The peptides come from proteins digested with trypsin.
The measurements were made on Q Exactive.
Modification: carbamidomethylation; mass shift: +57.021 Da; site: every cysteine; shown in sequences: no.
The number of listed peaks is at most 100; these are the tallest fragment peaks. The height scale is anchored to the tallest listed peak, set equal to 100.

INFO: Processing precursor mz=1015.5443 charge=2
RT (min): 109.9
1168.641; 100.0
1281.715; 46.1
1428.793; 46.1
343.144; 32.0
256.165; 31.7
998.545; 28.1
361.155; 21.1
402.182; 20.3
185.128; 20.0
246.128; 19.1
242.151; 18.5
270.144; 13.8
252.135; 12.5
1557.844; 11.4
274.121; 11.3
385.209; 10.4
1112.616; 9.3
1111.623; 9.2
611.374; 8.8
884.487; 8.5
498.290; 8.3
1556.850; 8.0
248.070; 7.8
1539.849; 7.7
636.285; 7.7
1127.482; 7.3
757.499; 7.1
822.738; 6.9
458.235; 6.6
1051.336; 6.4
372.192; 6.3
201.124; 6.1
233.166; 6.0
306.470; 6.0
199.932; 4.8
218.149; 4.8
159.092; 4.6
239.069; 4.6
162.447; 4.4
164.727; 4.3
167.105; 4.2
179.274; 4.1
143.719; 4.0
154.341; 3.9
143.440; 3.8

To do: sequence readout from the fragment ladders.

Neutral precursor mass: 2029.074 Da, from m/z 1015.5443 at charge 2+.

Reading the y ions from the C-terminus, with water plus a proton (19.018) as the start:
y1 185.128: +166.110 = R(+10.01)
y2 256.165: +71.037 = A
y3 385.209: +129.044 = E
y4 498.290: +113.081 = L/I
y5 611.374: +113.084 = L/I
y? 884.487: +273.113 = a mass that would fit C(+57.02) + L/I, or S + W
y? 998.545: +114.058 = N
y? 1111.623: +113.078 = L/I
y? 1168.641: +57.018 = G
y? 1281.715: +113.074 = L/I
y? 1428.793: +147.078 = F
y? 1556.850: +128.057 = Q
Mass difference, last y ion to MH+: 473.23 = residues left unassigned

The b-ion series, read from the N-terminus, with a start of 1.007 (one proton):
b2 201.124: +200.117 = a mass that would fit L/I + S, or T + V
b3 361.155: +160.031 = C(+57.02)

Across the two ladders, b 361.155 to the complement of y 1556.850: 113.08 = L/I

Reading, N- to C-terminus: <gap 200.117>CLQFLGLN<gap 273.113>LLEAR[+10.0083] (unresolved stretches are given as masses). I and L are not distinguished.

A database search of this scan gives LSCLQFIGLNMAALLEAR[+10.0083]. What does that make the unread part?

- LS: calculated 200.116, observed 200.117
- MAA: calculated 273.115, observed 273.113
Peptide mass: 2029.073 Da (calculated).

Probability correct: 0.99
Fragment assignments: 185.128 is y1+ | 201.124 is b2+ | 242.151 is int LQ | 246.128 is int CL-CO | 248.070 is int SC | 256.165 is y2+ | 274.121 is int CL | 343.144 is b3-H2O+ | 361.155 is b3+ | 385.209 is y3+ | 402.182 is int CLQ | 498.290 is y4+ | 611.374 is y5+ | 884.487 is y8+ | 998.545 is y9+ | 1111.623 is y10+ | 1168.641 is y11+ | 1281.715 is y12+ | 1428.793 is y13+ | 1539.849 is y14-NH3+ | 1556.850 is y14+ | 1557.844 is y14+ M+1